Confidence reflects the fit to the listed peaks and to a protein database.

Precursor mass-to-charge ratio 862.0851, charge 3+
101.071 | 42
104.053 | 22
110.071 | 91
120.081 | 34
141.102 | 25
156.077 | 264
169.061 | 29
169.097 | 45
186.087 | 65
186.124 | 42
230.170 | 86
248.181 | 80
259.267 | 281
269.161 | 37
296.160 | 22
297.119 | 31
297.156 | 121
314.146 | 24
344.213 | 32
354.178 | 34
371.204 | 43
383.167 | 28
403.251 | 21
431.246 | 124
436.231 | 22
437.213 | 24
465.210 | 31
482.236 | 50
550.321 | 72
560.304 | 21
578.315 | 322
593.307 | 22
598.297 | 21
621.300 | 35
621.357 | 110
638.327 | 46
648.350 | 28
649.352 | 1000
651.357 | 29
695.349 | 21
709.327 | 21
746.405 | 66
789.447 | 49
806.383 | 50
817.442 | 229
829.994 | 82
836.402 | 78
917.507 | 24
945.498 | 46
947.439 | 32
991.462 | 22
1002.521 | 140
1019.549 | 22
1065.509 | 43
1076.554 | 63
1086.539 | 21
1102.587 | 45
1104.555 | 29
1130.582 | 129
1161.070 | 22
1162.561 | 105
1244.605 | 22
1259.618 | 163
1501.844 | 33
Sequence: [+229.1629]-NSFAPAQGQMPPTQGGM[+15.9949]GQQGLH
Est. probability: 0.70
Alternative assignments: [+229.1629]-NSFAPAQGQM[+15.9949]PPTQGGMGQQGLH (0.20)
The peaks do not settle the modification site.
Protein match: Spore coat protein F-like protein YhcQ (yhcQ, P54601); Organism: Bacillus subtilis; Measured neutral mass: 2583.233 Da
Identified fragments, assuming the first:
m/z 101.071: imm. Q
m/z 104.053: imm. M
m/z 110.071: imm. H
m/z 120.081: imm. F
m/z 141.102: int(AP-CO)
m/z 156.077: y1
m/z 169.097: int(AP)
m/z 186.087: int(QG)
m/z 230.170: whole tag
m/z 269.161: y2
m/z 296.160: int(PPT)
m/z 297.156: int(PAQ)
m/z 314.146: int(QGQ)
m/z 344.213: b1
m/z 354.178: int(PAQG)
m/z 403.251: a2
m/z 431.246: b2
m/z 436.231: y4-H2O
m/z 437.213: y4-NH3
m/z 482.236: int(PAQGQ)
m/z 550.321: a3
m/z 560.304: b3-H2O
m/z 578.315: b3
m/z 621.357: a4
m/z 649.352: b4
m/z 746.405: b5
m/z 789.447: a6
m/z 817.442: b6
m/z 836.402: y9-CH4SO
m/z 917.507: a7
m/z 945.498: b7
m/z 1002.521: b8
m/z 1065.509: y11-CH4SO
m/z 1102.587: a9
m/z 1130.582: b9
m/z 1162.561: y12-CH4SO
m/z 1244.605: b10-NH3
m/z 1259.618: y13-CH4SO

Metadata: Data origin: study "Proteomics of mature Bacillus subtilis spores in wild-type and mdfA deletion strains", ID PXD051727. The sample was obtained from Bacillus subtilis PY79. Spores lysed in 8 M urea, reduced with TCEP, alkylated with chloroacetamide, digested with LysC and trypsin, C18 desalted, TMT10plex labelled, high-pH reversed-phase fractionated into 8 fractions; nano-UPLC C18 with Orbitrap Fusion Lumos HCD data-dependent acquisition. The sample: strain: PY79; material: mature spores; extract: high pH reversed-phase peptide fraction; fraction: 5. Enzymatic digestion was performed using trypsin.